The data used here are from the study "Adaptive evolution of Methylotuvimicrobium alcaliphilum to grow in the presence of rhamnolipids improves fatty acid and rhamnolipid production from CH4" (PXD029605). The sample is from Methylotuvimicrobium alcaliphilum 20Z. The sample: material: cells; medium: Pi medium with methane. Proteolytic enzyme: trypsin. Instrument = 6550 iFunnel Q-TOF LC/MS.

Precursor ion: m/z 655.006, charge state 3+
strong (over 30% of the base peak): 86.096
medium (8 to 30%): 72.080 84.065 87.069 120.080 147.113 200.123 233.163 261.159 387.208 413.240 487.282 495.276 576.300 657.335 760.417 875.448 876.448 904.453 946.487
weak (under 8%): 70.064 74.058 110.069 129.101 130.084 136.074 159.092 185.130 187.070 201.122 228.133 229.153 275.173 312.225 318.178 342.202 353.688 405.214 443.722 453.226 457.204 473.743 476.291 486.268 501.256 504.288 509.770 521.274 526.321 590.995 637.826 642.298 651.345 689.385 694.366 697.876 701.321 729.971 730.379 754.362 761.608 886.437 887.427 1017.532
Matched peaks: 86.096: L/I immonium, 576.300: y6, 946.487: y10, 876.448: y9 isotope, 875.448: y9, 904.453: b9, 233.163: a2, 261.159: b2, 760.417: y8, 147.113: y1, 72.080: V immonium, 387.208: b4-H2O, 120.080: F immonium, 129.101: y1-H2O, 405.214: b4, 228.133: NI internal, 185.130: IA internal, 275.173: y3, 473.743: y10^2+, 318.178: b3, 689.385: y7, 187.070: AD internal, 730.379: y15^2+, 886.437: b9-H2O, 201.122: y2-NH3, 476.291: a5, 651.345: y13^2+, 486.268: b5-H2O, 887.427: b9-NH3, 1017.532: b10, 521.274: y11-H2O^2+, 130.084: y1-NH3, 504.288: b5
Possible sequences:
1. LFGSVGTQNIADALTEAGAK (confidence 0.99)
Cleavages seen: 13 of 19
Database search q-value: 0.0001
From protein: Large ribosomal subunit protein bL9 (rplI, G4T061)
Location: 89-108
Observed mass: 1961.996 Da
Stretches of unproven order: L1-F2, G6-T7, Q8-N9, T15-A17, G18-A19